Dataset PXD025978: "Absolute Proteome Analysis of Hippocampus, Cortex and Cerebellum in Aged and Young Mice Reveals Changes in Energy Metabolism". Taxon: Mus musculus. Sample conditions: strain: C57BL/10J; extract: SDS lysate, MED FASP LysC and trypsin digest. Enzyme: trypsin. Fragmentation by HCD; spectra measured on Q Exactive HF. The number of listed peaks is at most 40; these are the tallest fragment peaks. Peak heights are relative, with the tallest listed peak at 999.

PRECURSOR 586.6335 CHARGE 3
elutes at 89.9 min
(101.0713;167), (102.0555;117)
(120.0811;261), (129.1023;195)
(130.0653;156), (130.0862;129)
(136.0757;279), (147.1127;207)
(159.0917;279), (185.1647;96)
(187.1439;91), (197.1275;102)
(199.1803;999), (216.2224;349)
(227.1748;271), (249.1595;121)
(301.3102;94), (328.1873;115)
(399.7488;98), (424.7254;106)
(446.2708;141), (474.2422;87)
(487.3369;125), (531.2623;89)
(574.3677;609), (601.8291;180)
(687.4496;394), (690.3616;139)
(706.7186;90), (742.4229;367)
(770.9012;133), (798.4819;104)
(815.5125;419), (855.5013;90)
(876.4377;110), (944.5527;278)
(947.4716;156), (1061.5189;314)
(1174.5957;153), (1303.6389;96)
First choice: (-17.03)-QLICDPSYIPDRVQK
How sure: 0.90
Intensity explained: 21% | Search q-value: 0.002 | Protein match: Rab GDP dissociation inhibitor alpha (Gdi1, P50396) | Location: 279-293 | Protein's organism: Mus musculus | Neutral mass: 1756.879 Da | Order taken from the database: Q1-D5, P6-Y8, P10-Q14
Fragment annotation:
Imm-Q	101.07
y1-H2O	129.10
y1-NH3	130.09
Imm-Y	136.08
y1	147.11
a2	197.13
y10++	601.83
y6	742.42
y7	855.50
Another precursor seems to contribute: IIYIREQWANLEQLSAIRK [z=4] - b2 227.17, y4 487.34, y5 574.37, y6 687.45, y7 815.51, y8 944.55